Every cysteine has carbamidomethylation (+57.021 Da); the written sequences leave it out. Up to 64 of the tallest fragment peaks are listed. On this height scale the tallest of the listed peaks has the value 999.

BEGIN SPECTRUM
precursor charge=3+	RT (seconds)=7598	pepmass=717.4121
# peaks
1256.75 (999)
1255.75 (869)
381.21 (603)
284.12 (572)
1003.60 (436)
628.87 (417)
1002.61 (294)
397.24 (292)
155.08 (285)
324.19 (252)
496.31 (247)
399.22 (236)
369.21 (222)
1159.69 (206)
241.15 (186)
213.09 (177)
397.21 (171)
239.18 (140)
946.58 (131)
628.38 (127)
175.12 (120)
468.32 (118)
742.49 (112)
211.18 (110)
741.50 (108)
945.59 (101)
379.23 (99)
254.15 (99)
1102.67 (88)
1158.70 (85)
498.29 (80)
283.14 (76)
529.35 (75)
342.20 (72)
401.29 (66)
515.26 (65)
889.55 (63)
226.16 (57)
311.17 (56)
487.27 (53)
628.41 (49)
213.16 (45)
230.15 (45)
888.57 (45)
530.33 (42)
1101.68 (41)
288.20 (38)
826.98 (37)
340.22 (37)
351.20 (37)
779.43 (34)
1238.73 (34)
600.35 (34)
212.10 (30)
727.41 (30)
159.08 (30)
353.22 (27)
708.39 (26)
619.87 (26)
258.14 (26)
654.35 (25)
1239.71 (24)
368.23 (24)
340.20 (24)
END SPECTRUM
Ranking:
1) [Formyl]-IVTGVPDAIPGVGGFIVELLR (0.90)
Elemental formula: C100H164N24O28
Error: -0.1 ppm
Intensity explained: 62%
Bonds covered: 15 of 20
Protein match: Cytochrome b6 (petB, Q00471)
Position in protein: 150-170
Residues the ladder does not order: I1-V2, P6-I9, I16-V17
Interpreted peaks: 155.08 PG internal, 159.08 TG internal, 175.12 y(1), 213.09 PD internal, 213.16 a(2), 241.15 b(2), 254.15 GVP internal, 258.14 VTG internal, 284.12 PDA internal, 288.20 y(2), 311.17 PGVG internal, 324.19 b(3)-H2O, 342.20 b(3), 381.21 b(4)-H2O, 397.21 PDAI internal, 399.22 b(4), 401.29 y(3), 498.29 b(5), 515.26 PGVGGF internal, 530.33 y(4), 619.87 y(12)-H2O²⁺, 628.87 y(12)²⁺, 742.49 y(6), 826.98 y(16)²⁺, 889.55 y(7), 946.58 y(8), 1003.60 y(9), 1102.67 y(10), 1159.69 y(11), 1238.73 y(12)-H2O, 1239.71 y(12)-NH3, 1256.75 y(12)

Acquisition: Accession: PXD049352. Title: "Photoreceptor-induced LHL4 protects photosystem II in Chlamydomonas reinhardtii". The sample was taken from Chlamydomonas reinhardtii. Digestion: trypsin. Recorded on Orbitrap Exploris 480.